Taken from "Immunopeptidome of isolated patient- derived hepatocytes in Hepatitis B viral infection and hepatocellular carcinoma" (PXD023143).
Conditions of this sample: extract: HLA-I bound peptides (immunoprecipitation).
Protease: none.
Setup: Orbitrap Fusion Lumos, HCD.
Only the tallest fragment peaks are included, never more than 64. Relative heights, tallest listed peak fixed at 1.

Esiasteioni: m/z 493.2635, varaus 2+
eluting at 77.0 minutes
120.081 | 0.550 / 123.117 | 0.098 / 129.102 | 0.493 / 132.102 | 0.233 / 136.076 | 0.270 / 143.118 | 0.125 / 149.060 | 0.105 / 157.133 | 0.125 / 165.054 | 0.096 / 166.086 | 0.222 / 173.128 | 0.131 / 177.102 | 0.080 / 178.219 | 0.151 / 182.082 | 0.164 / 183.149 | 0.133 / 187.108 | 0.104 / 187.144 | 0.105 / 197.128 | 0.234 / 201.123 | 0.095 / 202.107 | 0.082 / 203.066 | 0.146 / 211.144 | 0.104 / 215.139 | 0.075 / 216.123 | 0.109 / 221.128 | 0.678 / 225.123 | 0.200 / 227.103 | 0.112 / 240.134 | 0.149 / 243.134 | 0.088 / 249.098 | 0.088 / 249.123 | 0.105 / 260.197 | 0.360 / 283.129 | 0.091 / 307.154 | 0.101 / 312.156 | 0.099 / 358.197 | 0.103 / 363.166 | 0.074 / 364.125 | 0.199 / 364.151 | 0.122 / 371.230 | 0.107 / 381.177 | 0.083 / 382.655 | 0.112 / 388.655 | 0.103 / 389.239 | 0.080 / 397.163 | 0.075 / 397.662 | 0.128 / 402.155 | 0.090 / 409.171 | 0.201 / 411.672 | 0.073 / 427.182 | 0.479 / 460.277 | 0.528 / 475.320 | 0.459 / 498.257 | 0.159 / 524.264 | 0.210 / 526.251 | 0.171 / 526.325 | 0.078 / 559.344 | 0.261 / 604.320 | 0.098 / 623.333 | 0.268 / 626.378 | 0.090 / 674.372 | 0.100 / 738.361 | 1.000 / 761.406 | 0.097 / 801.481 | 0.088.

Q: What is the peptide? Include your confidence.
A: [Gln->pyro-Glu]-QLSDVAEKL
How sure: very high
Next best: none

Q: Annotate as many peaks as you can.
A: {"y4+": 460.277, "b4+": 427.182, "y2+": 260.197, "y5+": 559.344, "a2+": 197.128, "y1+": 132.102, "b4-H2O+": 409.171, "b2+": 225.123, "b5+": 526.251, "a5+": 498.257, "y3-H2O+": 371.230, "y6+": 674.372, "b3+": 312.156, "y7+": 761.406, "y3+": 389.239}

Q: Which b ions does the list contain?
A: b2, b3, b4 and b5.

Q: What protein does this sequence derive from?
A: E3 ubiquitin-protein ligase RNF213 (RNF213, Q63HN8), residues 2584 to 2592.